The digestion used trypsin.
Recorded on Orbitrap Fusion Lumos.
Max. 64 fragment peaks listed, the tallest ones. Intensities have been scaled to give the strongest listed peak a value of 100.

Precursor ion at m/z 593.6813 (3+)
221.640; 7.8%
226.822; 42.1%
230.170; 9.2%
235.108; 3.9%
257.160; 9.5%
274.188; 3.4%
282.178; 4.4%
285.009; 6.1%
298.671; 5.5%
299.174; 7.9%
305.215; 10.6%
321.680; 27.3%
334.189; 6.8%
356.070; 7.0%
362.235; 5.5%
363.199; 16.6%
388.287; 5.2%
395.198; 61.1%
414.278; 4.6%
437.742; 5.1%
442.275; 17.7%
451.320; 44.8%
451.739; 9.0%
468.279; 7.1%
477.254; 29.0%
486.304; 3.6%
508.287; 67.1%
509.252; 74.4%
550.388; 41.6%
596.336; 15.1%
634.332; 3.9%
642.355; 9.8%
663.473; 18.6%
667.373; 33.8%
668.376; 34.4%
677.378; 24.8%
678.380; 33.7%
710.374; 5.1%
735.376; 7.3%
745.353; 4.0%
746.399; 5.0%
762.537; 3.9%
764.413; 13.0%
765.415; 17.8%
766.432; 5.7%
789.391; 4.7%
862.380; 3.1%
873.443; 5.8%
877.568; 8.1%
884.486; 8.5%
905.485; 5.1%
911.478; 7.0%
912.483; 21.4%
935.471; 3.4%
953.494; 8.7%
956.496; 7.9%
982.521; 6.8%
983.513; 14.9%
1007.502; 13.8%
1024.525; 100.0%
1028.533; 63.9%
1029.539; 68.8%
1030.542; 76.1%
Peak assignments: b1++ at 221.640, b2++ at 257.160, cleaved tag at 305.215, b3++ at 321.680, b4++ at 395.198, a1 at 414.278, b1 at 442.275, y1 at 451.320, b5++ at 451.739, b6++ at 509.252, y2 at 550.388, b3 at 642.355, y3 at 663.473, y4 at 762.537, b4 at 789.391, y5 at 877.568
Potential peptides:
- [+304.2071]-HAEM[+15.9949]LDVIVK[+304.2071], probability 99%
Modifications: a TMTpro tag on the N-terminus, oxidation on M4 and a TMTpro tag on K10
Elemental formula: C67[13C]14H137N15[15N]4O22S
Precursor mass error: -2.1 ppm
Intensity explained: 29%
Neutral mass: 1778.022 Da
Probable second peptide in the scan: [+304.2071]-GSLDSFVR (2+, m/z 592.83): y2 at 274.188, y4 at 508.287, b4 at 677.378, b5 at 764.413, b6 at 911.478